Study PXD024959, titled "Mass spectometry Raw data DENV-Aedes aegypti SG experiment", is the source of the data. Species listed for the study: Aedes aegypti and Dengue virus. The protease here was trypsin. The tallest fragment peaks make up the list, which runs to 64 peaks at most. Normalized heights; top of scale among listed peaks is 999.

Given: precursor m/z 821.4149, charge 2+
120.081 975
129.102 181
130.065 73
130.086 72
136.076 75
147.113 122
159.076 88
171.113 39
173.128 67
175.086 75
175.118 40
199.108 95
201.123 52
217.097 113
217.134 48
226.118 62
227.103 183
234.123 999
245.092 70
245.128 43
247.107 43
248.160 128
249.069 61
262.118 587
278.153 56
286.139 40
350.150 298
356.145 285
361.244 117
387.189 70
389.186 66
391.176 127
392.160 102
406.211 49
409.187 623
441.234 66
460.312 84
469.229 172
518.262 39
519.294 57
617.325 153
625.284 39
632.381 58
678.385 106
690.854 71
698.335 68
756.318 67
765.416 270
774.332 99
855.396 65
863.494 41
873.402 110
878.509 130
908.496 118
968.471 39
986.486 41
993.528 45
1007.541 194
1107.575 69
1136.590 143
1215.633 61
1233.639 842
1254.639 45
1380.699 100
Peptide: NFFPEEISSMVLTK - 99%
Mods: none
Elemental formula: C75H116N16O23S
Matched intensity: 76%
Bonds covered: 11 of 13
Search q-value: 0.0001
Measured neutral mass: 1640.815 Da
Stretches of unproven order: N1-F2, S9-M10
Ions assigned: 147.113 (y1) | 248.160 (y2) | 361.244 (y3) | 460.312 (y4) | 678.385 (y6) | 765.416 (y7) | 878.509 (y8) | 1007.541 (y9) | 1136.590 (y10) | 1233.639 (y11) | 617.325 (y11++) | 1380.699 (y12) | 690.854 (y12++) | 262.118 (b2) | 409.187 (b3) | 129.102 (y1-H2O) | 130.086 (y1-NH3) | 1215.633 (y11-H2O) | 245.092 (b2-NH3) | 391.176 (b3-H2O) | 392.160 (b3-NH3) | 234.123 (a2) | 173.128 (internal IS-CO) | 199.108 (internal PE-CO) | 201.123 (internal IS) | 217.134 (internal FP-CO) | 227.103 (internal PE) | 245.128 (internal FP) | 356.145 (internal PEE) | 469.229 (internal PEEI) | 120.081 (immonium F)